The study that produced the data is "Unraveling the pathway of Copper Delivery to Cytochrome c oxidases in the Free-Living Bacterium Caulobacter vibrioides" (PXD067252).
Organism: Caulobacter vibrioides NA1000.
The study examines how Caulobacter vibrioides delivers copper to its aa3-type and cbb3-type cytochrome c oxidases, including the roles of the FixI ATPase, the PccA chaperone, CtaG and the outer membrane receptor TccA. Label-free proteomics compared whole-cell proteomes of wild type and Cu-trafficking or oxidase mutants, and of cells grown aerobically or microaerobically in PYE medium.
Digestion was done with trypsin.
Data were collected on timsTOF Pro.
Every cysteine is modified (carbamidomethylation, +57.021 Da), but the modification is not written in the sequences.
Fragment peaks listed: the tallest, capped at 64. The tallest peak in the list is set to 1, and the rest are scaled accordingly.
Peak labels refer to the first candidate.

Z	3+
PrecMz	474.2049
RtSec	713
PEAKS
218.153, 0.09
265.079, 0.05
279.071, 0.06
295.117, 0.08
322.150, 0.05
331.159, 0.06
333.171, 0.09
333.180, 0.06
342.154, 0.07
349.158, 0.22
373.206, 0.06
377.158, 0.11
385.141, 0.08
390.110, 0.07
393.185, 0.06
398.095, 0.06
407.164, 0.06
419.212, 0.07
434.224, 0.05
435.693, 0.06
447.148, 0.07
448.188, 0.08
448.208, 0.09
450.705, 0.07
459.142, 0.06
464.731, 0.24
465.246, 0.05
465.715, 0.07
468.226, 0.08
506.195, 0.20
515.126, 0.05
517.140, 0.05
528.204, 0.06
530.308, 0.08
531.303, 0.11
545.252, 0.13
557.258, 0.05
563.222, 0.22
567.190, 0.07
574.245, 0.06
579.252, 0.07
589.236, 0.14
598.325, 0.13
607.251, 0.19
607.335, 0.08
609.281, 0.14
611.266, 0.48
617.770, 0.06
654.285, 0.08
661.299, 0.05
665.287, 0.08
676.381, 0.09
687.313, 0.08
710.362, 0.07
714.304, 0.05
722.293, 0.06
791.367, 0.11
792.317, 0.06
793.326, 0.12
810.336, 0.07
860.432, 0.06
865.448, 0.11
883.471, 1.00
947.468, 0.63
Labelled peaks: {"218.15": "y2", "333.18": "y3", "448.21": "y4", "611.27": "y5", "617.77": "y11(2+)", "810.34": "b8", "722.29": "y6-NH3", "377.16": "b4-H2O", "506.20": "b5-H2O", "607.25": "b6-H2O", "792.32": "b8-H2O", "793.33": "b8-NH3"}
Leading candidate: EGAHETGQYDDAK
Confidence: 90%
Error: +1.8 ppm | Intensity explained: 22% | Bonds covered: 5 of 12 | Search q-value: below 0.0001